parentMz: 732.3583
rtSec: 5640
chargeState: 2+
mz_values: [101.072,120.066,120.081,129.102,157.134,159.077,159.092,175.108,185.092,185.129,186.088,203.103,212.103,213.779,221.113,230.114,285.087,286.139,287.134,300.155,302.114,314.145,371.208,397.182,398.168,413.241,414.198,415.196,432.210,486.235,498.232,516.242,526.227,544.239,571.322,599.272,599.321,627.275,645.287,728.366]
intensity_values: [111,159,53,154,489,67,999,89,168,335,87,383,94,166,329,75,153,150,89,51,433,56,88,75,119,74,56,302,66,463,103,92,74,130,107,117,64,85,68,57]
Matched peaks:
ion	m/z
imm Q	101.072
y1	120.066
a2	157.134
int(TG)	159.077
imm W	159.092
b2	185.129
int(GQ)	186.088
y2-H2O	203.103
int(QT-H2O)	212.103
y2	221.113
int(QT)	230.114
int(TGQ)	287.134
int(WD)	302.114
int(GQQ)	314.145
b3	371.208
int(LWD)	415.196
y4-H2O	432.210
b4	486.235
int(WDIE)	544.239
a5	571.322
b5	599.321
b6	728.366
Peptide candidates:
1) ALWDIETGQQTTT (0.99)
Modified residues: none
Theoretical neutral mass: 1462.6940 Da
Mass error: +5.5 ppm
Backbone bonds with an ion: 7 of 12
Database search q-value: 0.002
Taxon: Homo sapiens
Measured neutral mass: 1462.702 Da
Residues whose order the peaks leave open: A1-L2, T7-T11

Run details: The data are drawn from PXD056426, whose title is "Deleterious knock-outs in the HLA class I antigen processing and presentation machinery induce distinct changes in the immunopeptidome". Source organism: Homo sapiens. Recorded for this sample: strain: HAP1; material: cultured cells; extract: HLA class I immunopeptides (W6/32 immunoprecipitation). These peptides were analyzed without prior protease digestion. The mass spectrometer used was Q Exactive HF, with HCD as the fragmentation method.